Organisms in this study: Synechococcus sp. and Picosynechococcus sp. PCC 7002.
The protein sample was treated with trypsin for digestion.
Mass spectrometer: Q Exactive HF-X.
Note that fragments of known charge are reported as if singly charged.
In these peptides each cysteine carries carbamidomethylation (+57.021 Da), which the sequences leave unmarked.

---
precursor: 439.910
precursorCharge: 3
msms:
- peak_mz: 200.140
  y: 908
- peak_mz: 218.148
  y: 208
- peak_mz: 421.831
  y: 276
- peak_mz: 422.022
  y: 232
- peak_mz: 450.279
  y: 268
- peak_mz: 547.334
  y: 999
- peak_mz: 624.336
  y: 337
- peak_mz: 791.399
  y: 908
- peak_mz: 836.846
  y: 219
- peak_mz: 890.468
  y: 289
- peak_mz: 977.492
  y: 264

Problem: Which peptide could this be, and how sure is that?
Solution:
  QLVSVDEPFKR (confidence 0.99)

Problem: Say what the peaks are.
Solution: 547.334 is y4 | 791.399 is y6 | 624.336 is b6-H2O | 890.468 is y7 | 450.279 is y3 | 977.492 is y8

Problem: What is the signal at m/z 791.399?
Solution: At m/z 791.399 the ion is y6, which denotes the last 6 residues (DEPFKR), charge 1+.

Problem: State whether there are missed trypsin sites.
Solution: The chain stayed uncut after K10, which makes 1.

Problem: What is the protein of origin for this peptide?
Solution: Leucine--tRNA ligase (leuS, B1XP90, Picosynechococcus sp.), residues 558 to 568.

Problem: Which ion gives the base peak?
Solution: For m/z 547.334, the assignment is y4: the last 4 residues (PFKR), charge 1+.